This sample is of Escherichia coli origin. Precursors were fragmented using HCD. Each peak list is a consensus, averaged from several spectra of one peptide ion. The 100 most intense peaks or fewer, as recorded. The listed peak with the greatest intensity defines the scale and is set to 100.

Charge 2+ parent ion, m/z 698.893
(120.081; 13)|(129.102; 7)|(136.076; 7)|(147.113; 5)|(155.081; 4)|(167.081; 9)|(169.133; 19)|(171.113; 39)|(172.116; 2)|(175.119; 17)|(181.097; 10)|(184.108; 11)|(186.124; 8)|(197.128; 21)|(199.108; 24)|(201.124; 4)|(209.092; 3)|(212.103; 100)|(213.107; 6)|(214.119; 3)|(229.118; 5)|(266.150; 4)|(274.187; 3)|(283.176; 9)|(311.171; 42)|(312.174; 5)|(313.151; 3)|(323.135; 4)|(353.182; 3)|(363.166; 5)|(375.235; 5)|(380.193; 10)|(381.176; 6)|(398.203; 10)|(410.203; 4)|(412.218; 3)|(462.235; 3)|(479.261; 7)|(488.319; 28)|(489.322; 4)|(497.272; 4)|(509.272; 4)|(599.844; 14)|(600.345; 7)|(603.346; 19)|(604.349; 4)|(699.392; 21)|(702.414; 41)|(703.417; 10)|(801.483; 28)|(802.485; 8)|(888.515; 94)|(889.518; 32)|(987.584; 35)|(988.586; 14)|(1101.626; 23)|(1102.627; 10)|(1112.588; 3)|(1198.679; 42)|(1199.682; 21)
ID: PTPNVSVVDLTVR
Confidence: 0.99
PTMs: none
Intensity explained: 82%
Cleavages seen: 11 of 12
Source protein: Glyceraldehyde-3-phosphate dehydrogenase A (gapA, P0A9B2)
Position in protein: 234-246
Taxon: Escherichia coli
Peak identities: y1 at 175.12; y2 at 274.19; y3 at 375.24; y4 at 488.32; y5 at 603.35; y6 at 702.41; y7 at 801.48; y8 at 888.52; y9 at 987.58; y10 at 1101.63; y11 at 1198.68; y11 2+ at 599.84; b2 at 199.11; b4 at 410.20; b5 at 509.27; b2-H2O at 181.10; a2 at 171.11; PN-CO internal at 184.11; NV-CO internal at 186.12; TV internal at 201.12; PN internal at 212.10; NV internal at 214.12; DL internal at 229.12; PNV internal at 311.17; TPN internal at 313.15; PNVS internal at 398.20; TPNV internal at 412.22; PNVSV internal at 497.27; a2 iso1 at 172.12; PN internal iso1 at 213.11; PNV internal iso1 at 312.17; y4 iso1 at 489.32; y11 2+ iso1 at 600.35; y5 iso1 at 604.35; y6 iso1 at 703.42; y7 iso1 at 802.49; y8 iso1 at 889.52; y9 iso1 at 988.59; y10 iso1 at 1102.63; y11 iso1 at 1199.68